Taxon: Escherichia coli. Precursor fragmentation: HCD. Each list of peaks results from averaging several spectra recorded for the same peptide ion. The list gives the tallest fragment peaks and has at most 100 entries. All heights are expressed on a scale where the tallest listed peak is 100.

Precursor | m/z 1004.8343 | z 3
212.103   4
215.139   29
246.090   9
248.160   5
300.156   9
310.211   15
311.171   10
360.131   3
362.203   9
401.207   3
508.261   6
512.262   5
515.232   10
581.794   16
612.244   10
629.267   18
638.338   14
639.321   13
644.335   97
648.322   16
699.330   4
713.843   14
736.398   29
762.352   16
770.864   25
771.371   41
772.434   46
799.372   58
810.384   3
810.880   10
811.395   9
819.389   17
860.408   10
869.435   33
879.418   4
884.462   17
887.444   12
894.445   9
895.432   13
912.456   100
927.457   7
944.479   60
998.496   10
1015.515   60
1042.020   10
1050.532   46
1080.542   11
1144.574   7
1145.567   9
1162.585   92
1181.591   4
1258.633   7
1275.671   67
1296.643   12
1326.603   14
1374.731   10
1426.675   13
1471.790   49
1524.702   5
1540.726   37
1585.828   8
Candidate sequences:
1) TLADNFHIPATNMN(+0.98)PVIFAGDKPGQNTK [0.98]
Mods: deamidation on N14; Elemental formula: C133H206N36O42S; Explained intensity: 80%; Residues the ladder does not order: T1-L2, A3-D4, N5-H7, P9-A10, G20-D21, P23-Q25, T27-K28
Matched peaks: 215.139 -> b2 | 246.090 -> int. NM | 248.160 -> y2 | 300.156 -> int. LAD | 310.211 -> int. PVI | 362.203 -> y3 | 401.207 -> b4 | 508.261 -> y10(2+) | 512.262 -> int. NFHI | 515.232 -> int. PATNM | 581.794 -> y11(2+) | 638.338 -> y12(2+) | 639.321 -> b12-18(2+) | 644.335 -> y6 | 648.322 -> b12(2+) | 713.843 -> b13(2+) | 736.398 -> y14(2+) | 762.352 -> b14-18(2+) | 771.371 -> a7 | 772.434 -> y7 | 799.372 -> b7 | 810.880 -> b15-18(2+) | 811.395 -> b15-18(2+)+i | 860.408 -> b16-18(2+) | 884.462 -> a8 | 894.445 -> b8-18 | 895.432 -> b8-17 | 912.456 -> b8 | 927.457 -> y9-17 | 944.479 -> y9 | 998.496 -> y10-17 | 1015.515 -> y10 | 1042.020 -> y20-18(2+) | 1080.542 -> b10 | 1144.574 -> y11-18 | 1145.567 -> y11-17 | 1162.585 -> y11 | 1181.591 -> b11 | 1258.633 -> y12-17 | 1275.671 -> y12 | 1374.731 -> y13 | 1426.675 -> b13 | 1471.790 -> y14